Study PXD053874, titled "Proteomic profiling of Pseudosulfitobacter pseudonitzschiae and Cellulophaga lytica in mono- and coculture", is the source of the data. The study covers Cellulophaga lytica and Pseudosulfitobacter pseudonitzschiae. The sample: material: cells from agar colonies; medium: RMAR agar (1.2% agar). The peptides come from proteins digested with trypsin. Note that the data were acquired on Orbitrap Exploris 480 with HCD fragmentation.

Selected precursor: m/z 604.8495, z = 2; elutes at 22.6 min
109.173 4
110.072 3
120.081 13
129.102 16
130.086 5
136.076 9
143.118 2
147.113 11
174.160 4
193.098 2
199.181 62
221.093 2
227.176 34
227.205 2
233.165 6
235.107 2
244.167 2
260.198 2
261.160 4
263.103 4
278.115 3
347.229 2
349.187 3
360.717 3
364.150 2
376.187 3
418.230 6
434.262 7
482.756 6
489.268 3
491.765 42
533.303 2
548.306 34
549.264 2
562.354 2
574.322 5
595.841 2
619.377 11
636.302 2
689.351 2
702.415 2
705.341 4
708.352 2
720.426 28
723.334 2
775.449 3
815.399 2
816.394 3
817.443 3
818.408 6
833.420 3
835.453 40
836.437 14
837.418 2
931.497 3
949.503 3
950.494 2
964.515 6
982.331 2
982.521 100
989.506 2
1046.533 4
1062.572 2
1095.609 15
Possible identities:
  ILFDTGKSSIK (confidence 99%)
Modifications: none; Elemental formula: C55H93N13O17; Bond coverage: 10 of 10; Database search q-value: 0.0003; Organism: Cellulophaga lytica; Measured neutral mass: 1207.684 Da; Order not shown by the fragments: none
Ion assignments: 147.113: y1+, 260.198: y2+, 347.229: y3+, 434.262: y4+, 562.354: y5+, 619.377: y6+, 720.426: y7+, 360.717: y7++, 835.453: y8+, 418.230: y8++, 982.521: y9+, 491.765: y9++, 1095.609: y10+, 548.306: y10++, 227.176: b2+, 489.268: b4+, 949.503: b9+, 129.102: y1-H2O+, 130.086: y1-NH3+, 702.415: y7-H2O+, 817.443: y8-H2O+, 964.515: y9-H2O+, 482.756: y9-H2O++, 931.497: b9-H2O+, 199.181: a2+, 595.841: precursor-H2O++, 233.165: internal-LF-CO, 235.107: internal-FD-CO, 261.160: internal-LF, 263.103: internal-FD, 364.150: internal-FDT, 376.187: internal-LFD, 120.081: imm F